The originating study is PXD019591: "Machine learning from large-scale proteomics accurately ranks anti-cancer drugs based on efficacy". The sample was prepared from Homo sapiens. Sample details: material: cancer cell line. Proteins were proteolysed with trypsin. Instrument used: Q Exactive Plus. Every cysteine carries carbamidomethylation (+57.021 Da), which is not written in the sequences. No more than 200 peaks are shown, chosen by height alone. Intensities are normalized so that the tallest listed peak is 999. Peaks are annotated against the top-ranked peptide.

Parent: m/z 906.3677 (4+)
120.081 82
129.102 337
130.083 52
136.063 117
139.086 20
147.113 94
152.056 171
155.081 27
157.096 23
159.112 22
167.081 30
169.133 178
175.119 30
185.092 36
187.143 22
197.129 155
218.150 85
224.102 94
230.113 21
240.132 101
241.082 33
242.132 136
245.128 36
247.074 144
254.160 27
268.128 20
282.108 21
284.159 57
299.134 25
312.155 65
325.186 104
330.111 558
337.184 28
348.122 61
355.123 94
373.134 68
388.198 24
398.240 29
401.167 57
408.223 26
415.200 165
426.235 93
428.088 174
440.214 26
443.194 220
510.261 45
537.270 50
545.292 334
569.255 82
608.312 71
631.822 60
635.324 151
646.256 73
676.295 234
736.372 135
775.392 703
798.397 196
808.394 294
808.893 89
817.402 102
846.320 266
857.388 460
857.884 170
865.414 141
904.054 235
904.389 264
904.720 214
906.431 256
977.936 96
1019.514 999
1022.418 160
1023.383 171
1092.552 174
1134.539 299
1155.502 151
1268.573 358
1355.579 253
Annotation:
y_1 +K 147.113
y_2 +A 218.150
y_8 775.392
y_8 2+ 388.198
y_10 +PF 1019.514
y_10 2+ 510.261
y_11 +D 1134.539
y_12 2+ +K 631.822
y_18 2+ 977.936
y_21 2+ +SHM 1155.502
y_25 2+ 1355.579
y_25 3+ 904.054
b_2 +MD 247.074
b_3 +T(+79.97) 428.088
y_1-H2O 129.102
b_3-H3PO4 330.111
b_4-H3PO4 443.194
int PS-CO 157.096
int PS-H2O 167.081
int PS 185.092
int PF 245.128
int PNS 299.134
int QED-H2O 355.123
int QED 373.134
int DPST 401.167
Imm-F 120.081
y_25 3+ isotope 904.389
y_25 3+ 2nd isotope 904.720
Sequence: MDT(+79.97)IQEDPSTDSHMDEDGFEKDPFPNSSTAAK (tentative); alternatively MDTIQEDPS(+79.97)TDSHMDEDGFEKDPFPNSSTAAK (speculative); alternatively MDTIQEDPSTDS(+79.97)HMDEDGFEKDPFPNSSTAAK (speculative); alternatively MDTIQEDPST(+79.97)DSHMDEDGFEKDPFPNSSTAAK (speculative)
The peaks do not settle the modification site.